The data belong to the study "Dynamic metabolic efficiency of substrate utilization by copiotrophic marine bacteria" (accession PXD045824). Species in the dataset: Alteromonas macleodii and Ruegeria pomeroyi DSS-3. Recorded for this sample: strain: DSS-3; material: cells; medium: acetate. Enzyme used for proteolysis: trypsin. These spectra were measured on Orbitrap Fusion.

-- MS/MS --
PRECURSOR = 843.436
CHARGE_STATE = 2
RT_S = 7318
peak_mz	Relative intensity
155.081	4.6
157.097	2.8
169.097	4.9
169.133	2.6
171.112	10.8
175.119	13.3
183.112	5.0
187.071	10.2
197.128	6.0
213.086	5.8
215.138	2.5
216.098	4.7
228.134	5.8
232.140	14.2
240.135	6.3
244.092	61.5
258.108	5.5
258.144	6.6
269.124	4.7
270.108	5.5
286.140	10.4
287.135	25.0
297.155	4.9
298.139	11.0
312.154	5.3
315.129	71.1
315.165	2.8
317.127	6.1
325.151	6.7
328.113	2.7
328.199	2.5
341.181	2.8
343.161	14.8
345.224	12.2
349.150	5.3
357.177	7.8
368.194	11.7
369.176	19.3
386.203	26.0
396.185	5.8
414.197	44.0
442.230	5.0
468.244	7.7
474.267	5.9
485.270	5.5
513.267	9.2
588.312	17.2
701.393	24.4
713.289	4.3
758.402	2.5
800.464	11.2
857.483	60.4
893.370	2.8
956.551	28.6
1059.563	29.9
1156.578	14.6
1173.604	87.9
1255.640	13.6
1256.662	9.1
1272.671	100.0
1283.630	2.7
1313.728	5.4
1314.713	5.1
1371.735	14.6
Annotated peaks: 157.097 is int(VG), 171.112 is int(AV), 175.119 is y1, 187.071 is int(AD), 216.098 is a3, 228.134 is int(LN), 232.140 is y2, 244.092 is b3, 258.108 is int(ADA), 286.140 is int(DAV), 287.135 is a4, 315.129 is b4, 317.127 is int(VNC), 328.199 is y3-17, 345.224 is y3, 357.177 is int(LNE), 386.203 is a5, 396.185 is b5-18, 414.197 is b5, 474.267 is y4, 485.270 is a6, 513.267 is b6, 588.312 is y5, 701.393 is y6, 713.289 is b8-17, 800.464 is y7, 857.483 is y8, 956.551 is y9, 1059.563 is y10, 1156.578 is y11-17, 1173.604 is y11, 1255.640 is y12-17, 1272.671 is y12, 1371.735 is y13
Ranking:
1) GADAVVNCVGVLNELGR (99%)
Monoisotopic mass: 1684.8567 Da; Intensity explained: 81%; Neutral mass: 1684.857 Da